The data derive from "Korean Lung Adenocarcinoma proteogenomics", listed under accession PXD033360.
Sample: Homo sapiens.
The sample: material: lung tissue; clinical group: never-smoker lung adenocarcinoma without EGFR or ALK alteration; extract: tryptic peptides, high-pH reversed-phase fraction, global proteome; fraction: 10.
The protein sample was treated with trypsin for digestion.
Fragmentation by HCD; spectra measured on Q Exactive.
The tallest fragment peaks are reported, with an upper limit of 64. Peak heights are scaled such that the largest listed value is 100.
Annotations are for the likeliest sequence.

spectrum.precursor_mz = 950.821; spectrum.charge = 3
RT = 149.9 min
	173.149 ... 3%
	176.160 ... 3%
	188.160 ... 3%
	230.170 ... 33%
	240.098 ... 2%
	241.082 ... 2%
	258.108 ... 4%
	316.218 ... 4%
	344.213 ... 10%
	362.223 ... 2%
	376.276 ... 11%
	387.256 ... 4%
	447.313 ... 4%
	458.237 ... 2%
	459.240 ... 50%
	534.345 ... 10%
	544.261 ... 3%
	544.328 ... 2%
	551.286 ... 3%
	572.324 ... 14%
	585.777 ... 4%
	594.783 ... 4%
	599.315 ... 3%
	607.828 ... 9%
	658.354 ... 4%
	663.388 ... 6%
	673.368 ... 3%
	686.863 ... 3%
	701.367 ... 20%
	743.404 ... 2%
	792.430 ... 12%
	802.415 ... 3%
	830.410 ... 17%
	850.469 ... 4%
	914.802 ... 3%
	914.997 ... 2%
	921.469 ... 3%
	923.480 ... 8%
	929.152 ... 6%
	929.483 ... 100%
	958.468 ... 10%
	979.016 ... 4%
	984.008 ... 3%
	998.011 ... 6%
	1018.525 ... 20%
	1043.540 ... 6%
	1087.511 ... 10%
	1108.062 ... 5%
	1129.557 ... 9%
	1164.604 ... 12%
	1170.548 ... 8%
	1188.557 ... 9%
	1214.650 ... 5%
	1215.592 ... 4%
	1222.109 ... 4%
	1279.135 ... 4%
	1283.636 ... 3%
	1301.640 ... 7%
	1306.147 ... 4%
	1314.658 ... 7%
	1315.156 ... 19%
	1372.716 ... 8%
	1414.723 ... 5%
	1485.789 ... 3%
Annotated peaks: {"929.483": "precursor-CH4SO+++", "459.240": "b2+", "230.170": "tag ion", "1018.525": "y7+", "701.367": "b4+", "830.410": "b5+", "572.324": "b3+", "792.430": "y5+", "376.276": "y1+", "534.345": "y3+", "344.213": "b1+", "958.468": "b6+", "1087.511": "b7+", "1188.557": "b8+", "1372.716": "y11-CH4SO+", "1170.548": "b8-H2O+", "1301.640": "b9+", "663.388": "y4+", "1414.723": "b10+", "1214.650": "y9-CH4SO+", "447.313": "y2+", "258.108": "internal-EQ", "316.218": "a1+", "673.368": "a4+", "1283.636": "b9-H2O+", "802.415": "a5+", "921.469": "y6+", "544.328": "a3+", "240.098": "internal-EQ-H2O"}
Top hit: (+229.16)-NDIEEQETLLGTIM(+15.99)PEEESAK(+229.16)
Confidence: 90%
Matched intensity: 70%; Bonds covered: 17 of 20; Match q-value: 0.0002; Protein: DNA repair protein RAD50 (RAD50, Q92878); Position in protein: 766-786; Protein's organism: Homo sapiens; Order not shown by the fragments: G11-M14